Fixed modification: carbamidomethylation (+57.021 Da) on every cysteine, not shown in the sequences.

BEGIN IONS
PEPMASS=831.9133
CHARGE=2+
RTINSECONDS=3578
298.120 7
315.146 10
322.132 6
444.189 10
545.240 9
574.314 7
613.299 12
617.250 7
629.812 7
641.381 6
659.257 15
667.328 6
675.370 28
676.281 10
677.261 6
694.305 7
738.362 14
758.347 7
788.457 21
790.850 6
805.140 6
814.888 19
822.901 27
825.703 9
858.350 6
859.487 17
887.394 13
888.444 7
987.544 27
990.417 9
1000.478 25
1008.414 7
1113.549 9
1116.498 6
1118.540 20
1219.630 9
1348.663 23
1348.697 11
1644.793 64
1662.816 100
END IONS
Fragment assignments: 574.314 is y5; 675.370 is y6; 788.457 is y7; 859.487 is y8; 987.544 is y9; 1219.630 is y11; 1348.663 is y12; 315.146 is b2; 444.189 is b3; 545.240 is b4; 676.281 is b5; 298.120 is b2-17; 659.257 is b5-17; 858.350 is b7-17; 822.901 is parent-18^2+; 1662.816 is parent
Proposed sequence: WQETMQAITIEANK
ID confidence: very high, 99%
Theoretical neutral mass: 1661.8083 Da | Precursor error: +2.2 ppm | Backbone bonds with an ion: 8 of 13 | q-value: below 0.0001 | From protein: beta-glucosidase (Fjoh_1564, A5FJM2) | Residues: 97-110 | Taxon: Flavobacterium johnsoniae | Precursor neutral mass: 1661.812 Da | Residues whose order the peaks leave open: W1-Q2, I10-K14

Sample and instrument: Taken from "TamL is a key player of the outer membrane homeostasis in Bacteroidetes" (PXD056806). The sample analysed here came from Flavobacterium johnsoniae. Sample conditions: medium: CYE medium. Digested with trypsin. Instrument used: timsTOF Pro.